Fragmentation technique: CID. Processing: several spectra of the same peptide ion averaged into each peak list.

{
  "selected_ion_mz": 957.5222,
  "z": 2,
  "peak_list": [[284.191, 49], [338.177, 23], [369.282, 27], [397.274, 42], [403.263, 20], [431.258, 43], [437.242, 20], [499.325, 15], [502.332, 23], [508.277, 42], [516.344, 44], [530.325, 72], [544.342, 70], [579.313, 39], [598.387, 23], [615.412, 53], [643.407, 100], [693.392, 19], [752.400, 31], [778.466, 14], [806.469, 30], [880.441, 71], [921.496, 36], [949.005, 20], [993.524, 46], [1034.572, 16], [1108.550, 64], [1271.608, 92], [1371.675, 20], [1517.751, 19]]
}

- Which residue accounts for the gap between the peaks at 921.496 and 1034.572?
  The gap amounts to 113.076; the matching residue is leucine or isoleucine (L/I) at residue mass 113.084.

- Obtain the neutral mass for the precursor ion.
  Mass (neutral) 1913.030 Da, computed as (m/z − 1.00728) × 2.

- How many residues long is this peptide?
  A total of 17 residues.

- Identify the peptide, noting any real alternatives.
  LGLLFVYDLETAAAVYR
Match confidence: 0.99
Next best: nothing close

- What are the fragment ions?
  b3 (284.191) | y2 (338.177) | a4 (369.282) | b4 (397.274) | GLLF internal (431.258) | y3 (437.242) | y4 (508.277) | a5 (516.344) | b5 (544.342) | y5 (579.313) | a6 (615.412) | b6 (643.407) | a7 (778.466) | b7 (806.469) | y8 (880.441) | b8 (921.496) | precursor-17^2 (949.005) | y9 (993.524) | b9 (1034.572) | y10 (1108.550) | y11 (1271.608) | y13 (1517.751)

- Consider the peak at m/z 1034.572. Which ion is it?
  The peak at m/z 1034.572 is the ion b9, which here means the first 9 residues (LGLLFVYDL), charge 1+.